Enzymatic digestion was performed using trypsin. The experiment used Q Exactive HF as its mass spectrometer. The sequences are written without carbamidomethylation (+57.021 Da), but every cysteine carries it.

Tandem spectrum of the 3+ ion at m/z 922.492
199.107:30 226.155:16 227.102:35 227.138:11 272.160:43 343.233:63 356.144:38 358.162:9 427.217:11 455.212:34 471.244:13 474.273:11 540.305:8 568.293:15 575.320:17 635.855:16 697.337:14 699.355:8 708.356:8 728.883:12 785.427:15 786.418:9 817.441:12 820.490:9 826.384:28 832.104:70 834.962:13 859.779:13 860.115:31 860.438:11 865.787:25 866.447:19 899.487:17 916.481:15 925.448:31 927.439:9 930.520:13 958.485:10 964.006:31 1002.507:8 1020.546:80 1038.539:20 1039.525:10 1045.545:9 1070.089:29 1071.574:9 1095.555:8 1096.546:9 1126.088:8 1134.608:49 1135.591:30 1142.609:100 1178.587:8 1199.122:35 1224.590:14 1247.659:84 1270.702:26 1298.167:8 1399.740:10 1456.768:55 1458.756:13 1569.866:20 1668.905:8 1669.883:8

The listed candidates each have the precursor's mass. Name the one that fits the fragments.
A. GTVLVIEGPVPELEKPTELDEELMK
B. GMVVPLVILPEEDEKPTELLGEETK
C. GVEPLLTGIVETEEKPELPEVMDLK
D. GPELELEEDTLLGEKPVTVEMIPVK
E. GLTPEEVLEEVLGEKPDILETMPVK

Select E (GLTPEEVLEEVLGEKPDILETMPVK). Matched b and y ion counts: 0 for A, 1 for B, 1 for C, 1 for D and 25 for E.

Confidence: 99%
Peak assignments: 199.107 internal TP | 226.155 internal KP | 227.102 internal PE | 272.160 b3 | 343.233 y3 | 356.144 internal PEE | 358.162 internal EEV | 455.212 internal PEEV | 471.244 internal EEVL | 474.273 y4 | 568.293 internal PEEVL | 575.320 y5 | 635.855 y11(2+) | 697.337 internal PEEVLE | 708.356 b7-H2O | 728.883 y13(2+) | 785.427 y14(2+) | 817.441 y7 | 832.104 y22(3+) | 834.962 y15(2+) | 865.787 y23(3+) | 899.487 y16(2+) | 916.481 precursor-H2O(3+) | 930.520 y8 | 964.006 y17(2+) | 1020.546 y18(2+) | 1045.545 y9 | 1070.089 y19(2+) | 1126.088 y20-NH3(2+) | 1134.608 y20(2+) | 1142.609 y10 | 1178.587 b11-H2O | 1199.122 y21(2+) | 1247.659 y22(2+) | 1270.702 y11 | 1298.167 y23(2+) | 1399.740 y12 | 1456.768 y13 | 1569.866 y14 | 1668.905 y15